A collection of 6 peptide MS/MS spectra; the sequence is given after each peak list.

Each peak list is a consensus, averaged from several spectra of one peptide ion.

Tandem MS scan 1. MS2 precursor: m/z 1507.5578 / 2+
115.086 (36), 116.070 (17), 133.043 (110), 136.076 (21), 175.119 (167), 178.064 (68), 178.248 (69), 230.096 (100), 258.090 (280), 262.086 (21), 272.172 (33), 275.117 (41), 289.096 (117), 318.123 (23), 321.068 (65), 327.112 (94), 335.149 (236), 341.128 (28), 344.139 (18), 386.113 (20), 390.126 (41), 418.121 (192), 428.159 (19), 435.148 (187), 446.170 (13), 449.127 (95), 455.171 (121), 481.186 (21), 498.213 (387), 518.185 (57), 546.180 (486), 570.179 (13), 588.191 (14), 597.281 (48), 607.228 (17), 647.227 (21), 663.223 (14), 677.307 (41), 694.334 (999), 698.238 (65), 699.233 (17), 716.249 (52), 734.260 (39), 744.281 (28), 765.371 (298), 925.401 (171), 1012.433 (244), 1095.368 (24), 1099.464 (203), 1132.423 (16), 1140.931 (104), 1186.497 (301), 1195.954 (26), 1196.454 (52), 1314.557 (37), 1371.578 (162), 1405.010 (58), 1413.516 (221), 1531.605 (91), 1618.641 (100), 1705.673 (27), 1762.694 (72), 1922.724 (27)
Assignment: STPC[Carbamidomethyl]C[Carbamidomethyl]QPTC[Carbamidomethyl]C[Carbamidomethyl]GSSC[Carbamidomethyl]GQSSSC[Carbamidomethyl]APVYC[Carbamidomethyl]R
Estimated confidence: 0.99
Protein: Keratin-associated protein 9-3 (KRTAP9-3, Q9BYQ3) | Taxon: Homo sapiens | Residues whose order the peaks leave open: S1-T2, P3-C4, C5-Q6, P7-C9
Assignments: y1 = 175.12, y2 = 335.15, y3 = 498.21, y4 = 597.28, y5 = 694.33, y6 = 765.37, y7 = 925.40, y8 = 1012.43, y9 = 1099.46, y10 = 1186.50, y11 = 1314.56, y12 = 1371.58, y13 = 1531.61, y14 = 1618.64, y15 = 1705.67, y16 = 1762.69, y17 = 1922.72, y20++ = 1140.93, y24++ = 1413.52, b4 = 446.17, b6 = 734.26, y2-NH3 = 318.12, y3-NH3 = 481.19, y5-NH3 = 677.31, y20-NH3++ = 1132.42, y21-H2O++ = 1195.95, y21-NH3++ = 1196.45, y24-NH3++ = 1405.01, b4-H2O = 428.16, b5-H2O = 588.19, b6-H2O = 716.25, PC[Carbamidomethyl]-CO internal = 230.10, PC[Carbamidomethyl] internal = 258.09, TC[Carbamidomethyl] internal = 262.09, C[Carbamidomethyl]Q internal = 289.10, C[Carbamidomethyl]C[Carbamidomethyl] internal = 321.07, PC[Carbamidomethyl]C[Carbamidomethyl] internal = 418.12, C[Carbamidomethyl]C[Carbamidomethyl]Q internal = 449.13, PC[Carbamidomethyl]C[Carbamidomethyl]Q internal = 546.18, PTC[Carbamidomethyl]C[Carbamidomethyl]GS internal = 663.22, PC[Carbamidomethyl]C[Carbamidomethyl]QPT internal = 744.28, immonium C(cam) = 133.04, immonium Y = 136.08

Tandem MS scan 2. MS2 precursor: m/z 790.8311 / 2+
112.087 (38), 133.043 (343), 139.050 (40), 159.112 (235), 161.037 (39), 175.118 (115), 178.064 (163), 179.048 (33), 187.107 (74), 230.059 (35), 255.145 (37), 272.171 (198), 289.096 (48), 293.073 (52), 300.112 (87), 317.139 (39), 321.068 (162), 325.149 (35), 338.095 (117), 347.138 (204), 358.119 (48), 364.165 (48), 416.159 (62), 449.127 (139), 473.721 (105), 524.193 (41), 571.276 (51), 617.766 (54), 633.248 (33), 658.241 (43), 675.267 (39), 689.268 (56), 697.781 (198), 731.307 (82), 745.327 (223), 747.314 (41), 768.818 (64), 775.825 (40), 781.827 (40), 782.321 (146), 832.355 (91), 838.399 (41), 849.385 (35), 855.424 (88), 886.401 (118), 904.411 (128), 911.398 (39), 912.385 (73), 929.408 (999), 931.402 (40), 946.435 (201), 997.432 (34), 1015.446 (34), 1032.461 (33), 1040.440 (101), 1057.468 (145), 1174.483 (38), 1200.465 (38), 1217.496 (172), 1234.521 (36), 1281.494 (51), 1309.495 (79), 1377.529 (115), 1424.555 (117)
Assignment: SVC[Carbamidomethyl]C[Carbamidomethyl]QPTC[Carbamidomethyl]C[Carbamidomethyl]RPR
Estimated confidence: 0.99
Protein: Keratin-associated protein 4-11 (KRTAP4-11, Q9BYQ6) | Taxon: Homo sapiens | Residues whose order the peaks leave open: C4-Q5, T7-R10
Assignments: y1 = 175.12, y2 = 272.17, y6 = 849.39, y7 = 946.44, y7++ = 473.72, y9 = 1234.52, y9++ = 617.77, y10++ = 697.78, y11++ = 747.31, b2 = 187.11, b3 = 347.14, b10 = 1309.50, y2-NH3 = 255.15, y4-NH3 = 571.28, y5-NH3 = 731.31, y6-NH3 = 832.36, y7-NH3 = 929.41, y8-NH3 = 1057.47, y9-NH3 = 1217.50, y10-NH3 = 1377.53, y10-NH3++ = 689.27, a2 = 159.11, a10 = 1281.49, precursor-H2O++ = 781.83, precursor-NH3++ = 782.32, C[Carbamidomethyl]Q internal = 289.10, C[Carbamidomethyl]C[Carbamidomethyl]-CO internal = 293.07, C[Carbamidomethyl]R internal = 317.14, C[Carbamidomethyl]C[Carbamidomethyl] internal = 321.07, C[Carbamidomethyl]C[Carbamidomethyl]Q internal = 449.13, PTC[Carbamidomethyl]C[Carbamidomethyl]R internal = 675.27, immonium R-NH3 = 112.09, immonium C(cam) = 133.04

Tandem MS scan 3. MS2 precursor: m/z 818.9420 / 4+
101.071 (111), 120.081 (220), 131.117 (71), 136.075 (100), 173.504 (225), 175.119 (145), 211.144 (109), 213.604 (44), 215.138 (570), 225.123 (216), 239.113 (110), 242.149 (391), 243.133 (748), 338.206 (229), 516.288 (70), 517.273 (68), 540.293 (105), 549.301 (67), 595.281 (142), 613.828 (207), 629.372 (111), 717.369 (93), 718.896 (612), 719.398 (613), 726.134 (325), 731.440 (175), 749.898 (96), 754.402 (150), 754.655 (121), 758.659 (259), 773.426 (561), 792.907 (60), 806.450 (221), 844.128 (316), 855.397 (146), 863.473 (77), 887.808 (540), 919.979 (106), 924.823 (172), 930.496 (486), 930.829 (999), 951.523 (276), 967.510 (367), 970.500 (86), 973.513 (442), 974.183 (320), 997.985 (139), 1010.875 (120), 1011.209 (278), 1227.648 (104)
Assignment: ELLQQMNVGTRPINLEPIFQGYIDSLKR
Estimated confidence: 0.90
Protein: Keratin, type II cytoskeletal 2 epidermal (KRT2, P35908) | Taxon: Homo sapiens | Residues whose order the peaks leave open: E1-L2, L3-Q4, N7-E16, G21-Y22, I23-K27
Assignments: y1 = 175.12, y6 = 731.44, y8 = 951.52, y9++ = 540.29, y10++ = 613.83, y12++ = 718.90, y22+++ = 844.13, y23+++ = 887.81, y24+++ = 930.50, y26+++ = 1010.88, b2 = 243.13, b17++ = 967.51, b2-H2O = 225.12, b3-H2O = 338.21, a2 = 215.14, PI internal = 211.14, LQ internal = 242.15, immonium Q = 101.07, immonium F = 120.08, immonium Y = 136.08, y12++ 13C = 719.40, y24+++ 13C = 930.83, y26+++ 13C = 1011.21

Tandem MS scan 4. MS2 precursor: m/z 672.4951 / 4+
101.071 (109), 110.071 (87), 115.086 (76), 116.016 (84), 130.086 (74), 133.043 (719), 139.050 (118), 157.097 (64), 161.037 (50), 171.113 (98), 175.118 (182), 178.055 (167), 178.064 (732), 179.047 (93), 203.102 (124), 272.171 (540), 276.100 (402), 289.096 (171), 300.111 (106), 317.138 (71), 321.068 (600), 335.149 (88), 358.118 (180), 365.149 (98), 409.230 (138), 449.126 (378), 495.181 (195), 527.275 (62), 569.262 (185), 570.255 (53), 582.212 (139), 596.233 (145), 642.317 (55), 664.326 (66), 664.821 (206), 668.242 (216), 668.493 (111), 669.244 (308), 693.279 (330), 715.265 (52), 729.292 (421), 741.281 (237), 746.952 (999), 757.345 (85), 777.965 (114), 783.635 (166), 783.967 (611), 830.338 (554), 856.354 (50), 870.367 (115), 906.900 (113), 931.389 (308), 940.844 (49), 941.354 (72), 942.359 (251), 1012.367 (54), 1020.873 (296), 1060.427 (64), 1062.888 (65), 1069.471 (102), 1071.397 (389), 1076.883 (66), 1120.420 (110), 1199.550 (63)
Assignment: C[Carbamidomethyl]C[Carbamidomethyl]QPTC[Carbamidomethyl]C[Carbamidomethyl]RPSC[Carbamidomethyl]C[Carbamidomethyl]ETTC[Carbamidomethyl]C[Carbamidomethyl]HPR
Estimated confidence: 0.99
Protein: Keratin-associated protein 4-9 (KRTAP4-9, Q9BYQ8) | Taxon: Homo sapiens | Residues whose order the peaks leave open: C6-C12
Assignments: y1 = 175.12, y2 = 272.17, y3 = 409.23, y4 = 569.26, y5 = 729.29, y5++ = 365.15, y6 = 830.34, y7 = 931.39, y8 = 1060.43, y15++ = 1020.87, y16++ = 1071.40, y17+++ = 746.95, b2 = 321.07, b3 = 449.13, y15-NH3++ = 1012.37, y16-NH3++ = 1062.89, a1 = 133.04, precursor-NH3++++ = 668.24, TT internal = 203.10, C[Carbamidomethyl]Q internal = 289.10, C[Carbamidomethyl]R internal = 317.14, immonium Q = 101.07, immonium H = 110.07, precursor-NH3++++ 13C = 668.49

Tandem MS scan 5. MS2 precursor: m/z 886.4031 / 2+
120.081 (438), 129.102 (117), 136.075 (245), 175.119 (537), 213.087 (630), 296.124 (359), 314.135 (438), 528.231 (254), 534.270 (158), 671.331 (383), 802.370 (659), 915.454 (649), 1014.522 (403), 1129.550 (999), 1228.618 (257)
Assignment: DDPDTVDVIMHMLDR
Estimated confidence: 0.99
Protein: Filaggrin-2 (FLG2, Q5D862) | Taxon: Homo sapiens | Residues whose order the peaks leave open: D1-T5, M12-D14
Assignments: y1 = 175.12, y4 = 534.27, y5 = 671.33, y6 = 802.37, y7 = 915.45, y8 = 1014.52, y9 = 1129.55, y10 = 1228.62, DP internal = 213.09, PDT-H2O internal = 296.12, PDT internal = 314.14, PDTVD internal = 528.23

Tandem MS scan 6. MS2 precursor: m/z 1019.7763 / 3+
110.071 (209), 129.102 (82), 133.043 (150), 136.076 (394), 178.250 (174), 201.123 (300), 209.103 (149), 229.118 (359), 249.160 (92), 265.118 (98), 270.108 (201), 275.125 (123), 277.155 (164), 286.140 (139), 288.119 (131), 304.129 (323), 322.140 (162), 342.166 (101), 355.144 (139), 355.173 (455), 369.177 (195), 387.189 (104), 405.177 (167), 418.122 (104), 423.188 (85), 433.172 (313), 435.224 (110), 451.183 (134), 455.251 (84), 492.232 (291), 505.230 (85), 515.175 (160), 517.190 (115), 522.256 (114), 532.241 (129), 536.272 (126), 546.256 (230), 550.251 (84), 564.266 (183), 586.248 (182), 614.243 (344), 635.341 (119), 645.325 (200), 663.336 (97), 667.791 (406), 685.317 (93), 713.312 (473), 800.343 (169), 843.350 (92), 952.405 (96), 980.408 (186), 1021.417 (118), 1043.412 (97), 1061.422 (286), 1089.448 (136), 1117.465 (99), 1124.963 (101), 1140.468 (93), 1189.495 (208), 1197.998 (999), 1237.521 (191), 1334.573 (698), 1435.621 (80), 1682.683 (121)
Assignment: VEGTYLPPC[Carbamidomethyl]C[Carbamidomethyl]VVSC[Carbamidomethyl]TPPSC[Carbamidomethyl]C[Carbamidomethyl]QLHHAQ
Estimated confidence: 0.90
Protein: Keratin-associated protein 1-5 (KRTAP1-5, Q9BYS1) | Taxon: Homo sapiens | Residues whose order the peaks leave open: V1-E2, P7-V12, S13-C14, S18-L22, H24-Q26
Assignments: y3 = 355.17, y4 = 492.23, y9 = 1140.47, y10 = 1237.52, y11 = 1334.57, y11++ = 667.79, y12 = 1435.62, y14 = 1682.68, y20++ = 1198.00, b2 = 229.12, b3 = 286.14, b4 = 387.19, b5 = 550.25, b6 = 663.34, y20-NH3++ = 1189.50, b4-H2O = 369.18, b5-H2O = 532.24, b6-H2O = 645.33, a2 = 201.12, a5 = 522.26, a6 = 635.34, HA internal = 209.10, YL-CO internal = 249.16, TY internal = 265.12, EGT-H2O internal = 270.11, HH internal = 275.13, YL internal = 277.16, EGT internal = 288.12, GTY-H2O internal = 304.13, GTY internal = 322.14, PPC[Carbamidomethyl] internal = 355.14, PC[Carbamidomethyl]C[Carbamidomethyl] internal = 418.12, GTYL internal = 435.22, EGTY internal = 451.18, PPC[Carbamidomethyl]C[Carbamidomethyl] internal = 515.18, PC[Carbamidomethyl]C[Carbamidomethyl]V internal = 517.19, PPC[Carbamidomethyl]C[Carbamidomethyl]V internal = 614.24, PPC[Carbamidomethyl]C[Carbamidomethyl]VV internal = 713.31, immonium H = 110.07, immonium C(cam) = 133.04, immonium Y = 136.08

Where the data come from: Sample organism: Homo sapiens. MS/MS fragmentation: HCD.